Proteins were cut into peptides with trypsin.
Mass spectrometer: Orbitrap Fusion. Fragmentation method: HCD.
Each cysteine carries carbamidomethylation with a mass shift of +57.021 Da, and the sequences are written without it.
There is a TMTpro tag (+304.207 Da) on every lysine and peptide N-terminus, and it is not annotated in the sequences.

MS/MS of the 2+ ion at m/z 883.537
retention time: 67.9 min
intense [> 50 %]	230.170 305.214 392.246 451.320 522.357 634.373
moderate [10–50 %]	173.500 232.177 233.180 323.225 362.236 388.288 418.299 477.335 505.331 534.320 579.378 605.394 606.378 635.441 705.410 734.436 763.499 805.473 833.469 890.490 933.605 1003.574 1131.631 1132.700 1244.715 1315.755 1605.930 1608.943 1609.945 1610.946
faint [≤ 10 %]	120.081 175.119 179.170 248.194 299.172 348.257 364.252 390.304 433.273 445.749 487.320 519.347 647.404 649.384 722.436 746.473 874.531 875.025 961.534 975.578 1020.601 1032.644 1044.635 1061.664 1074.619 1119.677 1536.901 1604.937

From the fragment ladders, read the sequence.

Precursor at m/z 883.537 and 2+, hence neutral mass 1765.059 Da.

The y ladder begins at 19.018 (water plus a proton) and is read from the C-terminus:
y1 451.320: +432.302 = K(+304.21)
y2 522.357: +71.037 = A
y3 635.441: +113.084 = L/I
y4 763.499: +128.058 = Q
y6 933.605: +170.106 = tentatively A + V, or G + L/I, order unknown
y7 1061.664: +128.059 = Q
y8 1132.700: +71.036 = A
Difference between MH+ and the last y ion: 633.37 = a gap of unknown composition

b series, N-terminal end first, starting from the mass of a proton (1.007):
b1 392.246: +391.239 = S with the terminal +304.21
b2 505.331: +113.085 = L/I
b3 634.373: +129.042 = E
b4 705.410: +71.037 = A
b5 833.469: +128.059 = Q
b6 890.490: +57.021 = G
b7 1003.574: +113.084 = L/I
b8 1131.631: +128.057 = Q
b9 1244.715: +113.084 = L/I
b10 1315.755: +71.040 = A
From the last b ion to the whole peptide (MH+, less water): 432.30 = K(+304.21)

matched_peptide = SLEAQGLQLAK; calculated_mass = 1765.059 Da. The ladders do not distinguish L from I.

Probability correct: 0.99
Identified fragments:
y1	451.320
b3	634.373
y2	522.357
b1	392.246
whole tag	305.214
b8	1131.631
b5	833.469
b4	705.410
y3	635.441
b6	890.490
b7	1003.574
y6	933.605
b2	505.331
y4	763.499
b9	1244.715
a3	606.378
b10	1315.755
y8	1132.700
a2	477.335
a5	805.473
y4-NH3	746.473
a7	975.578
p-NH3++	875.025
y7-NH3	1044.635
y7	1061.664
a1	364.252
p-H2O++	874.531
b2-H2O	487.320
internal-QGL	299.172